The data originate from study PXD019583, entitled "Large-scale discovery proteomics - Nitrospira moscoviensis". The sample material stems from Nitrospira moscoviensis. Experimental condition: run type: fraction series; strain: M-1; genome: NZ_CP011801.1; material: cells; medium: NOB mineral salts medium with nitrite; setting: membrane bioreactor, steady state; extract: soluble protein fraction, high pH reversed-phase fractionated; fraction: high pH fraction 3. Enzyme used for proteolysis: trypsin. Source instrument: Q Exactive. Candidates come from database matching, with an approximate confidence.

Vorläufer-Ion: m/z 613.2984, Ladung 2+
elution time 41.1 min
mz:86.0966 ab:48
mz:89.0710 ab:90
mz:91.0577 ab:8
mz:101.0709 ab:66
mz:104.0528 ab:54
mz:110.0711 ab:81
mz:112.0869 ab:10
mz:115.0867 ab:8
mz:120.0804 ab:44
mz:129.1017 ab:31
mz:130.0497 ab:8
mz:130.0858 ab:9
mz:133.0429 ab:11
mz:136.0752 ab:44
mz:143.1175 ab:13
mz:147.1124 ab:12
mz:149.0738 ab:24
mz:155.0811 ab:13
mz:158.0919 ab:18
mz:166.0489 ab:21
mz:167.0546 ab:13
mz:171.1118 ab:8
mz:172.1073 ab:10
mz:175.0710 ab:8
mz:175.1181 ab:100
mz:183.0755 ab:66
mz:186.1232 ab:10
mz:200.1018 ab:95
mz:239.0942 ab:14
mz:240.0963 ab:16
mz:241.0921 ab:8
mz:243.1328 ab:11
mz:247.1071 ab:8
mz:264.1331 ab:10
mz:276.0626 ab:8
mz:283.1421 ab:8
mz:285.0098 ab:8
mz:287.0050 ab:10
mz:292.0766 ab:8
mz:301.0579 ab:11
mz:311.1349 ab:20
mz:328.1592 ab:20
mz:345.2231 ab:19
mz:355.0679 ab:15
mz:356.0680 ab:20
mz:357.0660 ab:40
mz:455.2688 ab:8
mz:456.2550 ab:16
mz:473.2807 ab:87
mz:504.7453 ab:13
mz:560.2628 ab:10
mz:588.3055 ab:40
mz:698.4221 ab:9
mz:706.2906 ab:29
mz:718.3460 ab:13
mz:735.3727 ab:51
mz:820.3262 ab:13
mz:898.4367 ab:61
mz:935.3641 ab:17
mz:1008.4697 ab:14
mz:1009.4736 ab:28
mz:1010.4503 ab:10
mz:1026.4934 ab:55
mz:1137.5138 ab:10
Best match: AQQYFDQGLR
Posterior probability: 0.99
Mods: none
Calculated monoisotopic mass: 1224.5887 Da
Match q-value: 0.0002
Organism: Nitrospira moscoviensis
Observed mass: 1224.582 Da
What each peak is:
mz:86.0966 ab:48 "Imm-L/I"
mz:89.0710 ab:90 "?"
mz:91.0577 ab:8 "?"
mz:101.0709 ab:66 "Imm-Q"
mz:104.0528 ab:54 "?"
mz:110.0711 ab:81 "?"
mz:112.0869 ab:10 "Imm-R-NH3"
mz:115.0867 ab:8 "?"
mz:120.0804 ab:44 "Imm-F"
mz:129.1017 ab:31 "?"
mz:130.0497 ab:8 "?"
mz:130.0858 ab:9 "?"
mz:133.0429 ab:11 "?"
mz:136.0752 ab:44 "Imm-Y"
mz:143.1175 ab:13 "internal GL-CO"
mz:147.1124 ab:12 "?"
mz:149.0738 ab:24 "?"
mz:155.0811 ab:13 "?"
mz:158.0919 ab:18 "y_1-NH3+"
mz:166.0489 ab:21 "?"
mz:167.0546 ab:13 "?"
mz:171.1118 ab:8 "internal GL"
mz:172.1073 ab:10 "a_2+"
mz:175.0710 ab:8 "?"
mz:175.1181 ab:100 "y_1+"
mz:183.0755 ab:66 "b_2-NH3+"
mz:186.1232 ab:10 "?"
mz:200.1018 ab:95 "b_2+"
mz:239.0942 ab:14 "?"
mz:240.0963 ab:16 "?"
mz:241.0921 ab:8 "?"
mz:243.1328 ab:11 "?"
mz:247.1071 ab:8 "?"
mz:264.1331 ab:10 "?"
mz:276.0626 ab:8 "?"
mz:283.1421 ab:8 "?"
mz:285.0098 ab:8 "?"
mz:287.0050 ab:10 "?"
mz:292.0766 ab:8 "?"
mz:301.0579 ab:11 "?"
mz:311.1349 ab:20 "b_3-NH3+"
mz:328.1592 ab:20 "b_3+"
mz:345.2231 ab:19 "y_3+"
mz:355.0679 ab:15 "?"
mz:356.0680 ab:20 "?"
mz:357.0660 ab:40 "?"
mz:455.2688 ab:8 "y_4-H2O+"
mz:456.2550 ab:16 "y_4-NH3+"
mz:473.2807 ab:87 "y_4+"
mz:504.7453 ab:13 "y_8-H2O++"
mz:560.2628 ab:10 "?"
mz:588.3055 ab:40 "y_5+"
mz:698.4221 ab:9 "?"
mz:706.2906 ab:29 "?"
mz:718.3460 ab:13 "y_6-NH3+"
mz:735.3727 ab:51 "y_6+"
mz:820.3262 ab:13 "?"
mz:898.4367 ab:61 "y_7+"
mz:935.3641 ab:17 "?"
mz:1008.4697 ab:14 "?"
mz:1009.4736 ab:28 "y_8-NH3+"
mz:1010.4503 ab:10 "?"
mz:1026.4934 ab:55 "y_8+"
mz:1137.5138 ab:10 "?"